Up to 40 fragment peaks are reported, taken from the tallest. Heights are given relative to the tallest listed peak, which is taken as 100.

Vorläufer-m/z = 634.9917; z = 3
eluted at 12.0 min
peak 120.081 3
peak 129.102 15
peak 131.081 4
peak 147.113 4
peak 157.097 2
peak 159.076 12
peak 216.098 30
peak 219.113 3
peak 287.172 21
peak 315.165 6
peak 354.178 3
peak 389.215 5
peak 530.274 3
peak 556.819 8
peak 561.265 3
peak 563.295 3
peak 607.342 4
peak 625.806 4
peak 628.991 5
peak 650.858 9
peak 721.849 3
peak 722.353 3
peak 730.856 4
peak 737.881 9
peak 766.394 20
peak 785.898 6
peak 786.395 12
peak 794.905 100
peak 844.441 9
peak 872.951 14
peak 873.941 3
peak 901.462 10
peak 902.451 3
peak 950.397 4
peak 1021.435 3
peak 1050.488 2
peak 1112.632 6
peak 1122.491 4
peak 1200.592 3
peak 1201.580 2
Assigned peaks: 147.11 = y1 +K, 389.22 = y3 +NQ, 1112.63 = y9, 556.82 = y9^2, 607.34 = y10^2 +T, 650.86 = y11^2 +S, 737.88 = y12^2 +C[Propionamide], 766.39 = y13^2 +G, 794.91 = y14^2 +G, 844.44 = y15^2 +V, 563.30 = y15^3, 872.95 = y16^2 +G, 901.46 = y17^2 +G, 159.08 = b2 +TG, 216.10 = b3 +G, 315.17 = b4 +V, 129.10 = y1-18, 785.90 = y14-18^2, 786.40 = y14-17^2, 354.18 = b5-18, 131.08 = a2, 287.17 = a4, 628.99 = parent-18^3, 157.10 = int. GV
Possible sequences:
1. TGGVGGC[Propionamide]STPGRVWKNQK, strong, 90%
Monoisotopic mass: 1901.9530 Da; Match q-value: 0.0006; From protein: Large ribosomal subunit protein uL3 (rplC, B2UMU0); Residues: 145-162; Neutral mass: 1901.953 Da

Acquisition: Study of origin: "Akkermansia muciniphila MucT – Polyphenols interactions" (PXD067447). Biological source: Akkermansia muciniphila ATCC BAA-835. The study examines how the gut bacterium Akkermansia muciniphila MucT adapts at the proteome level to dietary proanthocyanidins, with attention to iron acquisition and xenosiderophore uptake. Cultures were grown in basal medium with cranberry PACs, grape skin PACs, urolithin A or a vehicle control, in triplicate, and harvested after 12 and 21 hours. Sample conditions: strain: MucT (ATCC BAA-835); material: cells; medium: basal medium; treatment: vehicle control; time: 12 h. The proteins were cleaved with trypsin. Mass spectrometer: Orbitrap Exploris 480. Fragmentation method: HCD.